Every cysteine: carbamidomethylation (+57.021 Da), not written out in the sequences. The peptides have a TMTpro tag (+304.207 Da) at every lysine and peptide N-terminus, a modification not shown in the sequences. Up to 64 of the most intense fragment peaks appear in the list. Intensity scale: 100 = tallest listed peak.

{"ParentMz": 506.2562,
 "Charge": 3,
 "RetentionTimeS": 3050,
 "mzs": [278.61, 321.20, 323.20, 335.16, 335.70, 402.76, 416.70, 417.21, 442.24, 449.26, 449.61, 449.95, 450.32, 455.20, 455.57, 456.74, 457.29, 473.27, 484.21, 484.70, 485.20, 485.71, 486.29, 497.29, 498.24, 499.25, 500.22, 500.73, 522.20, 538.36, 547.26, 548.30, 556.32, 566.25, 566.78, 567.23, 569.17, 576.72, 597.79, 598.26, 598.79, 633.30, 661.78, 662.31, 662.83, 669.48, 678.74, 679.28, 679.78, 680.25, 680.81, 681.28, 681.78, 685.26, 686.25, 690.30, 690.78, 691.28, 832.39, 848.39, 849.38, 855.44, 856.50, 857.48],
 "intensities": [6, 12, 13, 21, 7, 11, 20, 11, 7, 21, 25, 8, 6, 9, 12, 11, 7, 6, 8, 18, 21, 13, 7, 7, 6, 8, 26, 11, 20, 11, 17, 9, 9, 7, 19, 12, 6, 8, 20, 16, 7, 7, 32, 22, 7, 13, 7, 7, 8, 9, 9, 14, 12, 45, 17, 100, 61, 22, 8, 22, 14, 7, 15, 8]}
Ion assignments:
416.70,b5²⁺
442.24,b1
499.25,b2
522.20,y4
538.36,y9²⁺ or b3-H2O
556.32,b3
669.48,b4
685.26,y5
686.25,y5 isotope
832.39,b5
848.39,y6
849.38,y6 isotope
Potential peptides:
- HGGLYYESMR, confident
Modifications: only the fixed ones
Monoisotopic mass: 1515.7465 Da
Error: +0.2 ppm
Backbone bonds with an ion: 6 of 9
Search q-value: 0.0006
Order not shown by the fragments: E7-R10

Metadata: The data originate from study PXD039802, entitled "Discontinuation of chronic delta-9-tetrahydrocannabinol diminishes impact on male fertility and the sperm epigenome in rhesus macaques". The specimen is from Macaca mulatta. Sample details: run type: fraction series; material: seminal fluid; mixed conditions: pre-THC, moderate THC, heavy THC and post-discontinuation samples plus pooled reference. The protease here was trypsin. Instrument | Orbitrap Fusion. Fragment m/z values are accurate only to about 0.5.